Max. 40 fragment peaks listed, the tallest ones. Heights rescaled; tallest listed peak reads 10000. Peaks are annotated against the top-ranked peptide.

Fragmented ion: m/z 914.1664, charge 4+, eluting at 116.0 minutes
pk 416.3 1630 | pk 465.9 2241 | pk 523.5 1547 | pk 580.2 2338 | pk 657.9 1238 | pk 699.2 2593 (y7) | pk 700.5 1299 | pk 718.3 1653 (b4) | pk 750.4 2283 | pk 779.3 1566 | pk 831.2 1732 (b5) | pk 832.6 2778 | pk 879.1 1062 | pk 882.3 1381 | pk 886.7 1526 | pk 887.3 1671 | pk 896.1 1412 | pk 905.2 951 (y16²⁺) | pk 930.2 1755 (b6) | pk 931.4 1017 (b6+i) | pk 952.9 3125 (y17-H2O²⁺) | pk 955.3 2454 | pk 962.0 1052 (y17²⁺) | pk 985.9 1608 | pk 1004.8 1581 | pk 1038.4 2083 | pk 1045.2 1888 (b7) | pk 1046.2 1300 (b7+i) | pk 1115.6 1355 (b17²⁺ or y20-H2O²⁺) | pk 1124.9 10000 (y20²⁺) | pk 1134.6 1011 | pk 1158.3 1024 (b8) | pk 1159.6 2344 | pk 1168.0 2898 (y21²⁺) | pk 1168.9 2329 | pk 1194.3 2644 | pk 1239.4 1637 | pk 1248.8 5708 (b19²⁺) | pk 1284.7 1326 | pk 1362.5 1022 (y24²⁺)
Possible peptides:
1. (tmt)-AC(cam)EQLVDLC(cam)SPDLNPC(cam)QHEAQC(cam)VGTPDGPR at M+1	85%
2. none of these	15%
Elemental formula: C146[13C]4H239N44[15N]O53S4
Precursor neutral mass: 3652.636 Da (M+1 peak)
Stretches of unproven order: A1-Q4, P11-L13, P15-E19, A20-V23, G24-R30

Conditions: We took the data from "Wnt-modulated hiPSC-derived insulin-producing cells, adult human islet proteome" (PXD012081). Source organism: Homo sapiens. Experimental condition: run type: fraction series; material: hiPSC-derived pancreatic endocrine cells and adult pancreatic islets (mixed in TMT pool); extract: basic pH reversed-phase peptide fraction. The peptides come from proteins digested with trypsin. How were the spectra acquired? On Orbitrap Fusion, using CID. Fragment masses are of low resolution, good to about 0.5 m/z.